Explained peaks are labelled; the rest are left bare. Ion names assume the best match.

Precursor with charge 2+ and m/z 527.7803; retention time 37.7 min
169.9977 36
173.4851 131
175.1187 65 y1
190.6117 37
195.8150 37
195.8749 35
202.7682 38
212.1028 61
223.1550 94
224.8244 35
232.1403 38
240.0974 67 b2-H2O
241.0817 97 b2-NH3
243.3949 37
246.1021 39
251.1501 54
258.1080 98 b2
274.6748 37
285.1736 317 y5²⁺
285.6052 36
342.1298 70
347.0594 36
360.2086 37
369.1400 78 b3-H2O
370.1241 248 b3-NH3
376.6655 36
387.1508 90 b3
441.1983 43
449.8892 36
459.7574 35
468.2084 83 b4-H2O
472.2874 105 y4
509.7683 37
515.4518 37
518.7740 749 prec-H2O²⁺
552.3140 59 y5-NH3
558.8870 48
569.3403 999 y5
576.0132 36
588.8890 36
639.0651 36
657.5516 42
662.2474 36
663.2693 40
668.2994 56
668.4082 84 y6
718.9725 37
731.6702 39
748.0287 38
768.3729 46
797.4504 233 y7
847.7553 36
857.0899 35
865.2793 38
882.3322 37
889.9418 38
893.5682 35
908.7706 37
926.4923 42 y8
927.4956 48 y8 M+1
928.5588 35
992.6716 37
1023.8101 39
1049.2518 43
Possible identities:
- QEEVPPTVR 99%
Modifications: none
Formula: C45H75N13O16
Calculated mass: 1053.5455 Da
Precursor error: +0.5 ppm
Share of listed intensity explained: 63%
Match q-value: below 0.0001

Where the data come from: The material is from Chlamydomonas reinhardtii. The sample: material: soluble secretome of mating gametes; extract: SDS-PAGE gel slice, tryptic digest. The digest was prepared with trypsin. Spectrometer: Orbitrap Fusion.